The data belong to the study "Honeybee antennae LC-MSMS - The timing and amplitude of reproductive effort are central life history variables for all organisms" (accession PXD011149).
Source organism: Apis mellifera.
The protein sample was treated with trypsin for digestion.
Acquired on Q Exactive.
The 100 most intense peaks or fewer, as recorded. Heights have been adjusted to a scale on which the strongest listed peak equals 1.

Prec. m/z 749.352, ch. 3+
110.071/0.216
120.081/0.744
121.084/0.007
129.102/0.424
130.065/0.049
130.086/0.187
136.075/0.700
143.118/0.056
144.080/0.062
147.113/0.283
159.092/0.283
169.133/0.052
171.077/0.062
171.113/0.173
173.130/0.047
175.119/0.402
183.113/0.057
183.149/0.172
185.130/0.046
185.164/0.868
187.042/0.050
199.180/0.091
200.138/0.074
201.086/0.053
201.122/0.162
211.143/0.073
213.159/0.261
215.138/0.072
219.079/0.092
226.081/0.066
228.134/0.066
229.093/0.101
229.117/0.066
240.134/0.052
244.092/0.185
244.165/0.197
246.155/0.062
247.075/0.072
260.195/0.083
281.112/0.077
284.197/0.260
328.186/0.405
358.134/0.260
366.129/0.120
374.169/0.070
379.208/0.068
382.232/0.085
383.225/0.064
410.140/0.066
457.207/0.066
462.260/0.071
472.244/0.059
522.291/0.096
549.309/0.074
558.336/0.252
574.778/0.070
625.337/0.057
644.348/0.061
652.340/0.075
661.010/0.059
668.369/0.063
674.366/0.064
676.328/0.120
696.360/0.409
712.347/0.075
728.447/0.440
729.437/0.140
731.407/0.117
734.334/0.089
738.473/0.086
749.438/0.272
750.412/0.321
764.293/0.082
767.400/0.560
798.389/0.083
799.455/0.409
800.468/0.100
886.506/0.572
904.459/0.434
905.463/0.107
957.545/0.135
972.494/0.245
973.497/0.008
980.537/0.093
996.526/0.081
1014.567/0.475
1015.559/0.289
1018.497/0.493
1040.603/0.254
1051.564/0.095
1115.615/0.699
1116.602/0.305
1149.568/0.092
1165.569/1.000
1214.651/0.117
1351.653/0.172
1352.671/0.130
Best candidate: VIDMYSDAWFNHAAYTSVR
Match probability: 0.99
Theoretical neutral mass: 2245.0262 Da
Matched intensity: 43%
Cleavages seen: 11 of 18
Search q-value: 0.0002
Precursor neutral mass: 2245.034 Da
Annotation: 175.119 = y(1), 462.260 = y(4), 625.337 = y(5), 696.360 = y(6), 767.400 = y(7), 904.459 = y(8), 1018.497 = y(9), 1165.569 = y(10), 1351.653 = y(11), 676.328 = y(11)++, 213.159 = b(2), 328.186 = b(3), 574.778 = y(10)-NH3++, 185.164 = a(2), 201.122 = int. ID-CO, 219.079 = int. DM-CO, 229.117 = int. ID, 247.075 = int. DM, 366.129 = int. YSD, 110.071 = imm. H, 120.081 = imm. F, 136.075 = imm. Y, 159.092 = imm. W, 121.084 = imm. F M+1, 905.463 = y(8) M+1